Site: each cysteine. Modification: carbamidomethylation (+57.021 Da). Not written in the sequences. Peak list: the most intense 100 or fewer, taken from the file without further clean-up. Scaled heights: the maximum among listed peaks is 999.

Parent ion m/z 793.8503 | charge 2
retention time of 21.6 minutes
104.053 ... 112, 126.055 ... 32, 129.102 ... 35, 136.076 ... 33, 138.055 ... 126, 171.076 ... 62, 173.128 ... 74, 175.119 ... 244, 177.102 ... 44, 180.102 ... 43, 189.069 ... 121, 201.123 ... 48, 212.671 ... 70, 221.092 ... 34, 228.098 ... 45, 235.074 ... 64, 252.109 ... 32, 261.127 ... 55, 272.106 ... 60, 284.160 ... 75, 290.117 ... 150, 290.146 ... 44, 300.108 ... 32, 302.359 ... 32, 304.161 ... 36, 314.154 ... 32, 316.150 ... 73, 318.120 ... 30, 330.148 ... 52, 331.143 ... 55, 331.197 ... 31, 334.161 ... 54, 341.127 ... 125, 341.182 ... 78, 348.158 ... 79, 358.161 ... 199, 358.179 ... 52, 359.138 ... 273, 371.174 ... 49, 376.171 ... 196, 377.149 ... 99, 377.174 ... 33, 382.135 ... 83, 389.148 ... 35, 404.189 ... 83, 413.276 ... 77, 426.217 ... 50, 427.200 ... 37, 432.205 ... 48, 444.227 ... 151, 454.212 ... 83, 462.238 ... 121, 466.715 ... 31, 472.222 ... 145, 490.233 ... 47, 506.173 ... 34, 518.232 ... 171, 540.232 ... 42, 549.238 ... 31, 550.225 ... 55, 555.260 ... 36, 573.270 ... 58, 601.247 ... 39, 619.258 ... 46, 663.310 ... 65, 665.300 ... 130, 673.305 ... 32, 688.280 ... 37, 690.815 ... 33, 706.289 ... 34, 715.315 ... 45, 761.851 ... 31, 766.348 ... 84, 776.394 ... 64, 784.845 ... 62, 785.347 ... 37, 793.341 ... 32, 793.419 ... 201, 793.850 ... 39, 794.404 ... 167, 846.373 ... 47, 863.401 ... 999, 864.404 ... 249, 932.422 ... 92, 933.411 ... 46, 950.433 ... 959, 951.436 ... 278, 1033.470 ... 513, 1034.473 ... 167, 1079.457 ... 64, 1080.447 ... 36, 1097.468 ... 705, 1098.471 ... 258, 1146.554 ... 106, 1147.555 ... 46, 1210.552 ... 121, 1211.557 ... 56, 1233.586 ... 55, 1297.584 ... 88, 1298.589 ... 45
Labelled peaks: 175.119 (y1 +R), 290.146 (y2 +D), 404.189 (y3 +N), 518.232 (y4 +N), 665.300 (y5 +F), 766.348 (y6 +T), 863.401 (y7 +P), 432.205 (y7++), 950.433 (y8 +S), 1097.468 (y9 +M[Oxidation]), 549.238 (y9++), 1210.552 (y10 +L), 1297.584 (y11 +S), 189.069 (b2 +MG), 290.117 (b3 +T), 377.149 (b4 +S), 490.233 (b5 +L), 846.373 (y7-NH3), 932.422 (y8-H2O), 933.411 (y8-NH3), 466.715 (y8-H2O++), 1033.470 (y9-CH4SO), 1079.457 (y9-H2O), 540.232 (y9-H2O++), 1146.554 (y10-CH4SO), 1233.586 (y11-CH4SO), 690.815 (y12-H2O++), 272.106 (b3-H2O), 359.138 (b4-H2O), 472.222 (b5-H2O), 573.270 (b6-CH4SO), 619.258 (b6-H2O), 706.289 (b7-H2O), 462.238 (a5), 761.851 (precursor-CH4SO++), 784.845 (precursor-H2O++), 793.850 (precursor++), 173.128 (internal SL-CO), 201.123 (internal SL), 235.074 (internal M[Oxidation]S), 261.127 (internal LM[Oxidation]), 330.148 (internal SLM[Oxidation]-H2O), 348.158 (internal SLM[Oxidation]), 104.053 (immonium M), 785.347 (precursor-H2O++ isotope), 864.404 (y7 isotope), 951.436 (y8 isotope), 1034.473 (y9-CH4SO isotope), 1098.471 (y9 isotope), 1147.555 (y10-CH4SO isotope), 1211.557 (y10 isotope), 1298.589 (y11 isotope)
Call: MGTSLM[Oxidation]SPTFNNDR
Confidence: 50%
Next best: MGTSIM[Oxidation]SPTFNNDR (prob. 50%)
The sequence fits with Ile and with Leu.

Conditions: This one is from Legionella pneumophila. The digest was prepared with trypsin. Recorded with HCD fragmentation (instrument: Q Exactive).